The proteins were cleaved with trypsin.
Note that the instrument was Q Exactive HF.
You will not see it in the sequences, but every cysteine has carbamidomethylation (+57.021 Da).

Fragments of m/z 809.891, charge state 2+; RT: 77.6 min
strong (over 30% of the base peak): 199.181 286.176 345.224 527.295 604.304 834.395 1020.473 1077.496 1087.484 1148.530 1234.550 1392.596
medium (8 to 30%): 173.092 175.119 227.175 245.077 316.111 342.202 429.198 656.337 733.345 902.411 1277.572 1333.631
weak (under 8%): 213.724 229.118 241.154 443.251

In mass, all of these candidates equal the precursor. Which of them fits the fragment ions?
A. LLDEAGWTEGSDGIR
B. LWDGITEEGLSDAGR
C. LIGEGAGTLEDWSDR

Option A. The number of matched b and y ions is 12 for A, 1 for B and 3 for C.

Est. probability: 0.99
Marked peaks: 175.12 [y1]; 199.18 [a2]; 227.18 [b2]; 229.12 [LD internal]; 245.08 [DE internal]; 316.11 [DEA internal]; 342.20 [b3]; 345.22 [y3]; 429.20 [LDEA internal]; 604.30 [y6]; 733.35 [y7]; 834.40 [y8]; 1020.47 [y9]; 1077.50 [y10]; 1148.53 [y11]; 1277.57 [y12]; 1392.60 [y13]